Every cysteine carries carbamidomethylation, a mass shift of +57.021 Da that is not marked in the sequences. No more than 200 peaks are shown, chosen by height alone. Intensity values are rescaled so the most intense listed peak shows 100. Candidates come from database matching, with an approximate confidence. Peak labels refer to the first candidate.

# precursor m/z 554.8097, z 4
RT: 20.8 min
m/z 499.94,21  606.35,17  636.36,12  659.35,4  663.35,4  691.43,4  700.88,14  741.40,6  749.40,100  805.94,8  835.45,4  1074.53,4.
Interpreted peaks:
y10^2+ 636.36
y11^2+ +E 700.88
y12^2+ +P 749.40
y12^3+ 499.94
y13^2+ +L 805.94
b5 606.35
Proposed sequence: LRHAQLPEEARELEKQLR, probability 60% / something else, probability 40%
Neutral mass: 2215.210 Da

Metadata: Species sampled: Arabidopsis thaliana. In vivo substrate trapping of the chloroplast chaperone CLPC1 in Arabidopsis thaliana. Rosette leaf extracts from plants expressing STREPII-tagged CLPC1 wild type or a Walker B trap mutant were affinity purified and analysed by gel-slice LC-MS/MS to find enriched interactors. Sample conditions: material: rosette leaf, StrepTactin affinity eluate. Proteolysis: trypsin. Data acquired on Q Exactive.